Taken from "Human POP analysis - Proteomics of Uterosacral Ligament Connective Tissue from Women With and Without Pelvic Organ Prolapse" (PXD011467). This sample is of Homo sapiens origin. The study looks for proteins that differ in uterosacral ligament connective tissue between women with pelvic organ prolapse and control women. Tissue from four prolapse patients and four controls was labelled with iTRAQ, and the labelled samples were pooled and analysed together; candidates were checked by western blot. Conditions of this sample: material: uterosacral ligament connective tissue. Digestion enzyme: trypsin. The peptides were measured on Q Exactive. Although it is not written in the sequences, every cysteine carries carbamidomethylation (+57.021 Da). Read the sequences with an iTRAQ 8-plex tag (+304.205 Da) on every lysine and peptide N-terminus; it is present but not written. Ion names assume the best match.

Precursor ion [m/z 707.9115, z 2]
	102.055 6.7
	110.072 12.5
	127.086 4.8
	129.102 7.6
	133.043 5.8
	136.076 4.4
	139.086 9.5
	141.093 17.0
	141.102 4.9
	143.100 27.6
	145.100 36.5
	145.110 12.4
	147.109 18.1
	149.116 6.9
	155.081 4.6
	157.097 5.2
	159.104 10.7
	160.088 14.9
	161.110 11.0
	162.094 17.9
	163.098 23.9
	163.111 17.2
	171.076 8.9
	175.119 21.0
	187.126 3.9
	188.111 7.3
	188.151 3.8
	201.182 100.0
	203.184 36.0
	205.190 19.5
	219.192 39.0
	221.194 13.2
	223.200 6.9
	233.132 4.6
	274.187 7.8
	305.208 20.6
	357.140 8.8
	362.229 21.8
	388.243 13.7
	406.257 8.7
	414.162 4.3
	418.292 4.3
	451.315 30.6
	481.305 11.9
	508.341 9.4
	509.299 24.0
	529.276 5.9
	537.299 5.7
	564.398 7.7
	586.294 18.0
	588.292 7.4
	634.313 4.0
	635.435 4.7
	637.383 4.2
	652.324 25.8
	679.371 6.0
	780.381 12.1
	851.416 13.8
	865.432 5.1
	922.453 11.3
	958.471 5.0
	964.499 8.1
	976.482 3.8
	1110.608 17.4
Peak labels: {"y1": 451.32, "y2": 564.40, "y3": 635.44, "b1": 406.26, "b2": 537.30, "b3": 652.32, "b4": 780.38, "b5": 851.42, "b6": 964.50, "b3-H2O": 634.31, "a2": 509.30, "whole tag": 305.21}
Match: TMDQALK 99%
Modifications: only the fixed ones; Molecular formula: C47[13C]14H107N15[15N]2O18S; Bonds covered: 6 of 6; Order not fixed by the main ion series: none